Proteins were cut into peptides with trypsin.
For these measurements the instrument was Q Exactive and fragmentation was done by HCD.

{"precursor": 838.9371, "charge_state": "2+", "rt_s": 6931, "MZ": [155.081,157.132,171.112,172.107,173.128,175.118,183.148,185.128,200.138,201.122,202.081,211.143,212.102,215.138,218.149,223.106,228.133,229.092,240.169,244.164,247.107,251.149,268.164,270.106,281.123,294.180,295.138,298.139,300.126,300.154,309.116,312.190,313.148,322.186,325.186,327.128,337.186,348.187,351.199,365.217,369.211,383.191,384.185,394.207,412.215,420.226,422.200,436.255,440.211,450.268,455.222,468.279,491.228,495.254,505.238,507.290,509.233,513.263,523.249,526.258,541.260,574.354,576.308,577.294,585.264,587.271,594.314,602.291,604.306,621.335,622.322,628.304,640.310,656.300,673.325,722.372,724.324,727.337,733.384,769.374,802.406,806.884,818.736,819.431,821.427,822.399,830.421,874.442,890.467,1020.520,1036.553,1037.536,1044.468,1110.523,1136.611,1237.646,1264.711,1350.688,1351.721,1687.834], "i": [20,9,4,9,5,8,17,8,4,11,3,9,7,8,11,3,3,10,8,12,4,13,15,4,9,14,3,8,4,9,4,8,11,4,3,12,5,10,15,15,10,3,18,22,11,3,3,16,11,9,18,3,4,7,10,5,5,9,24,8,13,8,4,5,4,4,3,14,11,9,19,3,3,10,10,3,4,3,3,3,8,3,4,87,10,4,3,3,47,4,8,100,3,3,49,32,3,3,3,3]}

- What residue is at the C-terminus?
  Lysine, symbol K.

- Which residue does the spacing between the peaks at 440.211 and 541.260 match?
  The gap equals 101.049 and corresponds to threonine (T), which has a residue mass of 101.048.

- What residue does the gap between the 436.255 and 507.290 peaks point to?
  The separation is 71.035, consistent with alanine (A) at residue mass 71.037.

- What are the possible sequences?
  GDGPLTVFAPTNAAFAK (high, 98%)

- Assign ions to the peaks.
  1037.536	y10
819.431	y8
1136.611	y11
890.467	y9
1237.646	y12
523.249	b6-H2O
155.081	internal GP
622.322	b7-H2O
455.222	internal PTNAA
384.185	internal APTN
183.148	internal PL-CO
436.255	y4
365.217	y3
268.164	internal GPL
294.180	internal PLT-H2O
602.291	internal PTNAAF
541.260	b6
327.128	b4
604.306	y6-NH3
412.215	a5
313.148	internal PTN
218.149	y2
440.211	b5
201.122	y2-NH3
348.187	y3-NH3
369.211	internal GPLT
211.143	internal PL
513.263	a6
621.335	y6
802.406	y8-NH3
312.190	internal PLT
215.138	internal LT
507.290	y5
270.106	internal DGP
309.116	b4-H2O
200.138	y2-H2O
383.191	internal DGPL
295.138	internal PTN-H2O
422.200	b5-H2O
202.081	a3
830.421	prec-NH3^2

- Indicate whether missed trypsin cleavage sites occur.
  It has none.

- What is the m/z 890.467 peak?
  It is y9 at m/z 890.467: the last 9 residues (APTNAAFAK), charge 1+.